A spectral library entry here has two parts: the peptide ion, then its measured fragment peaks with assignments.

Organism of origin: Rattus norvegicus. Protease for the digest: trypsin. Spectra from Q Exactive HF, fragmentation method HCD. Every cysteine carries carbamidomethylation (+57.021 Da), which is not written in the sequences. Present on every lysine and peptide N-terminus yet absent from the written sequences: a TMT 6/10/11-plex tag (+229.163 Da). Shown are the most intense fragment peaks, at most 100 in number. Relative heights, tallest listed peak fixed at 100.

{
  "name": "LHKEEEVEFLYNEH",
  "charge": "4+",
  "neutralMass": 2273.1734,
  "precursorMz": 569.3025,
  "peakList": {"530.351": 100.0, "230.171": [89.3, "whole tag"], "612.853": [88.7, "b6^2+"], "120.081": [71.2, "F immonium"], "982.541": 62.5, "726.910": [59.0, "b8^2+"], "156.077": [53.6, "y1"], "376.276": 51.6, "562.226": [47.6, "y4"], "110.072": [46.1, "H immonium"], "776.934": 45.9, "408.906": [45.5, "b6^3+"], "216.763": 40.1, "175.119": 39.6, "776.430": 38.5, "265.679": 36.9, "628.388": 36.5, "981.539": 36.4, "775.929": 34.8, "715.383": 34.3, "400.277": 32.8, "102.055": [32.4, "E immonium"], "934.451": 30.9, "561.825": 28.8, "136.076": [27.9, "Y immonium"], "662.391": [26.9, "b7^2+"], "548.332": [25.1, "b5^2+"], "513.361": 24.5, "757.433": 24.3, "497.331": 24.3, "739.913": 23.8, "537.276": 22.3, "617.324": 22.0, "598.856": 20.4, "933.454": 19.3, "365.889": [18.7, "b5^3+"], "560.833": 18.4, "616.312": 18.1, "675.311": [18.1, "y5"], "555.330": 17.9, "433.299": 17.7, "606.331": 17.4, "399.161": [17.0, "y3"], "290.113": 17.0, "910.506": 15.5, "344.214": 15.5, "796.465": 15.2, "775.426": 14.5, "629.399": 13.7, "822.380": [13.6, "y6"], "285.119": [13.4, "y2"], "598.306": 13.1, "800.947": [13.0, "b9^2+ 13C"], "159.092": 12.6, "431.246": 11.9, "390.209": 11.8, "767.426": 11.8, "143.081": 11.4, "248.180": 11.4, "877.388": 11.4, "523.344": 11.2, "483.811": [10.8, "b4^2+"], "267.109": [10.8, "y2-H2O"], "612.365": 10.8, "712.911": 10.7, "709.422": 10.4, "800.442": [10.3, "b9^2+"], "533.311": 10.1, "343.254": [10.1, "b1"], "710.891": 9.9, "503.248": 9.8, "441.927": [9.7, "b7^3+"], "555.652": 9.5, "322.877": [9.3, "b4^3+"], "297.696": 9.0, "426.591": 8.9, "398.260": 8.7, "1076.532": 8.6, "473.331": 8.5, "115.087": 8.4, "468.803": 8.2, "648.896": 7.9, "432.598": 7.8, "589.325": 7.7, "304.297": 7.7, "648.387": 7.5, "219.077": 7.4, "245.077": 7.4, "356.559": 7.4, "763.338": 7.3, "349.190": 7.3, "233.164": 7.2, "432.232": 7.2, "764.391": 7.0, "878.374": 6.5, "419.288": [6.5, "b3^2+"], "547.828": 6.3, "399.576": 6.3, "289.162": 6.2, "216.738": 6.2}
}
Confidence: 0.99